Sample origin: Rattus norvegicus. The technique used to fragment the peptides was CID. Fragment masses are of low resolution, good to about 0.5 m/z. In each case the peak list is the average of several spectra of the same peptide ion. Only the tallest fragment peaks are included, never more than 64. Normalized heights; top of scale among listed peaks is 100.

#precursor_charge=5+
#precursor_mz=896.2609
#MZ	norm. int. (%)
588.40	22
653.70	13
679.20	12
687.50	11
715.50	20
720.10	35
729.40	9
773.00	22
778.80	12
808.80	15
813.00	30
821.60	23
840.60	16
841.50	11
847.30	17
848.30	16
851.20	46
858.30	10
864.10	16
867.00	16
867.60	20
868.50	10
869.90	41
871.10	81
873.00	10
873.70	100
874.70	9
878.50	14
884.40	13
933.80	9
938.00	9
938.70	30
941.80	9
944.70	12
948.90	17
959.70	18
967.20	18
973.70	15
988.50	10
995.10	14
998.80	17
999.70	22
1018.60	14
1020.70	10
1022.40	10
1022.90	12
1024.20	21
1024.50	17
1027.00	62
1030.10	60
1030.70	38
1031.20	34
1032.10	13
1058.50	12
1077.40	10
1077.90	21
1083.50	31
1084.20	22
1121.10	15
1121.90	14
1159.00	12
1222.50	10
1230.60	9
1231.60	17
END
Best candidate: DLKQEDFQLLC[+57.0215]PDGTKKPVTEFATC[+57.0215]HLAQAPNHVVVSRK (fairly high)
Calculated monoisotopic mass: 4476.2682 Da | Bonds covered: 6 of 38 | Protein: Serotransferrin (Tf, P12346) | Residues the ladder does not order: D1-D6, F7-L10, P12-P31, N32-H33, V35-K39
Fragment annotation: 588.40 y5; 687.50 y6 +V; 938.70 y8 +NH; 1030.10 y28(3+); 1083.50 y29(3+) +C[+57.0215]; 729.40 b6; 1230.60 b10